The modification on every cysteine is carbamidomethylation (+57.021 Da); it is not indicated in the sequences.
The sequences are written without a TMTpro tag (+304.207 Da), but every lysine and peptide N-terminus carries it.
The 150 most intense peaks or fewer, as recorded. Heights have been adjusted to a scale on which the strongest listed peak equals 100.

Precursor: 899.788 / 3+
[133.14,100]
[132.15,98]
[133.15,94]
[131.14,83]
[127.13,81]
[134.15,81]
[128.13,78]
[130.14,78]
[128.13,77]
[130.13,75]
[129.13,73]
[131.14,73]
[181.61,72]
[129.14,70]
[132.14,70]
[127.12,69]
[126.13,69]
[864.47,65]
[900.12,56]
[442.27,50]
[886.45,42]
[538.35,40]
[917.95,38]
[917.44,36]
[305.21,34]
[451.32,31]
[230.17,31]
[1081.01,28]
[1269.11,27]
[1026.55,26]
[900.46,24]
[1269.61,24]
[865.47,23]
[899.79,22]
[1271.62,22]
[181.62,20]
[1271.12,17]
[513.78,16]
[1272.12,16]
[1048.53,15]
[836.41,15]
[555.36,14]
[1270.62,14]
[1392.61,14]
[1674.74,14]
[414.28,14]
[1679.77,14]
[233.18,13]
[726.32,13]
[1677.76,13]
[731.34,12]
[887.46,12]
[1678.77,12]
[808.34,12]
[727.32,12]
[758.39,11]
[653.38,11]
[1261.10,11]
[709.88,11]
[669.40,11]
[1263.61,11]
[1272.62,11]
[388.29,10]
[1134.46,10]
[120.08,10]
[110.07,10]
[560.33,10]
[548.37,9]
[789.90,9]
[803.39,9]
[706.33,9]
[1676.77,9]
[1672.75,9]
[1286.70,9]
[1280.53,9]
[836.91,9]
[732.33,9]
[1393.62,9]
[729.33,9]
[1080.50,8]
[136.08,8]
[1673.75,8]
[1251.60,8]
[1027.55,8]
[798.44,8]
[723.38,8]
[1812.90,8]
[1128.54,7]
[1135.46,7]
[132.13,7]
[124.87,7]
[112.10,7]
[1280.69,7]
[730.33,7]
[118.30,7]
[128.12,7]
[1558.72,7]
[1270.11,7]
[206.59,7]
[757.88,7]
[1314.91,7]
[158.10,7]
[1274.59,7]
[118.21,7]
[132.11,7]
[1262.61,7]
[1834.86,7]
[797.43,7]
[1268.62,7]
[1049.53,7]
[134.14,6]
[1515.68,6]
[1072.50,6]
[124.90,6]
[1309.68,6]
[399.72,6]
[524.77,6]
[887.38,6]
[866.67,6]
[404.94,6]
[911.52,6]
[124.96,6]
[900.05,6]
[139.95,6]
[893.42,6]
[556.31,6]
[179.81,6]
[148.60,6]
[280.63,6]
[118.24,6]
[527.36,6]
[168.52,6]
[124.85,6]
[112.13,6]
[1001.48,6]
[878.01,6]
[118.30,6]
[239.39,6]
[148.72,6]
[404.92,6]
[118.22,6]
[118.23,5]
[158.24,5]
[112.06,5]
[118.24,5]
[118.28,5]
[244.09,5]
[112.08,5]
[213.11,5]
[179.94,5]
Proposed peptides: {"HLNEIDLFHCIDPNDSK plus a sodium ion in place of a proton (+21.982 Da), site not determined": "highly likely"}
Source protein: Prostaglandin E synthase 3 (PTGES3, Q15185)
Residues: 49-65
Taxon: Homo sapiens
Precursor neutral mass: 2696.342 Da
Interpreted peaks: 451.32 y1, 538.35 y2, 653.38 y3, 864.47 y5, 1001.48 y6, 1274.59 y8, 706.33 y9^2, 1558.72 y10, 836.41 y11^2, 1128.54 y16^2, 442.27 b1, 555.36 b2, 669.40 b3, 798.44 b4, 399.72 b4^2, 911.52 b5, 1026.55 b6, 513.78 b6^2, 1286.70 b8, 917.44 b12^2, 1080.50 b15^2, 414.28 a1, 527.36 a2, 899.79 precursor^3, 110.07 H immonium, 120.08 F immonium, 305.21 tag ion, 126.13 tag reporter, 127.12 tag reporter, 127.13 tag reporter, 128.12 tag reporter, 128.13 tag reporter, 128.13 tag reporter, 129.13 tag reporter, 129.14 tag reporter, 130.13 tag reporter, 130.14 tag reporter, 131.14 tag reporter, 131.14 tag reporter, 132.14 tag reporter, 132.15 tag reporter, 133.14 tag reporter, 133.15 tag reporter, 134.14 tag reporter, 134.15 tag reporter, 836.91 y11^2 M+1, 865.47 y5 M+1, 900.12 precursor^3 M+1, 900.46 precursor^3 M+2, 917.95 b12^2 M+1, 1027.55 b6 M+1

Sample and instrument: Organism(s): Homo sapiens. Conditions of this sample: material: Merkel cell carcinoma cells. The protease here was trypsin. Measured on Orbitrap Eclipse (HCD).